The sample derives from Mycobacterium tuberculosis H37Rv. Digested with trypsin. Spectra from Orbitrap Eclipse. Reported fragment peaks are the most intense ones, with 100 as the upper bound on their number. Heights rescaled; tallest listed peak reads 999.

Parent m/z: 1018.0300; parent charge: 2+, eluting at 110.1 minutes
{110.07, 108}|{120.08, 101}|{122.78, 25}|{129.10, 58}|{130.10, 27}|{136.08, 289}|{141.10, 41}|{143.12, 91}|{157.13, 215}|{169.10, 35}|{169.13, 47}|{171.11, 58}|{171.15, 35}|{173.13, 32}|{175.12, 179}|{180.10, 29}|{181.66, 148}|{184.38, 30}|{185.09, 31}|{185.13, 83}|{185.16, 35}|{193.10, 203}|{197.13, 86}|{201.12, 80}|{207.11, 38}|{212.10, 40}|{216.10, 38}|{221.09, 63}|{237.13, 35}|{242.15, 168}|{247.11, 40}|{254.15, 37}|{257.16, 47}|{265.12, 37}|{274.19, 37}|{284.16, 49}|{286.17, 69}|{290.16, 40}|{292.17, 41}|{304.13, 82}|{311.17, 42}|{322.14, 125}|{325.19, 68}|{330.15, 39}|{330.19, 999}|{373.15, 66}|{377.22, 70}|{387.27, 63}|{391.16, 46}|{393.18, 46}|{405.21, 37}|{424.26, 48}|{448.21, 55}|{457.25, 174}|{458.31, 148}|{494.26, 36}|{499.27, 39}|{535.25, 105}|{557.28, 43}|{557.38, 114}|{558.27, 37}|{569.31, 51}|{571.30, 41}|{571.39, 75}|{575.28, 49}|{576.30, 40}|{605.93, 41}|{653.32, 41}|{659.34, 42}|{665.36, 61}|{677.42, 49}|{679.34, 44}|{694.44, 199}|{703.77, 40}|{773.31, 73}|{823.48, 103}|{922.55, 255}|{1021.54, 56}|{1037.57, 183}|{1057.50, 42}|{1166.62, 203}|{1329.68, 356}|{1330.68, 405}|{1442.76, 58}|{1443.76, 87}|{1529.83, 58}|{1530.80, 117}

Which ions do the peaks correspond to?
m/z 110.07: immonium H
m/z 136.08: immonium Y
m/z 157.13: a2
m/z 175.12: y1
m/z 185.13: b2
m/z 242.15: b3
m/z 257.16: y2-NH3
m/z 274.19: y2
m/z 304.13: int GYT-H2O
m/z 322.14: int GYT
m/z 377.22: a4
m/z 387.27: y3
m/z 405.21: b4
m/z 458.31: y4
m/z 557.38: y5
m/z 575.28: b6-H2O
m/z 694.44: y6
m/z 823.48: y7
m/z 922.55: y8
m/z 1037.57: y9
m/z 1166.62: y10
m/z 1329.68: y11
m/z 1330.68: y11+i
m/z 1442.76: y12
m/z 1443.76: y12+i

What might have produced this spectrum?
AIGYTSIYEDVEHVALVR
Probability correct: 99%
Lower-ranked matches: -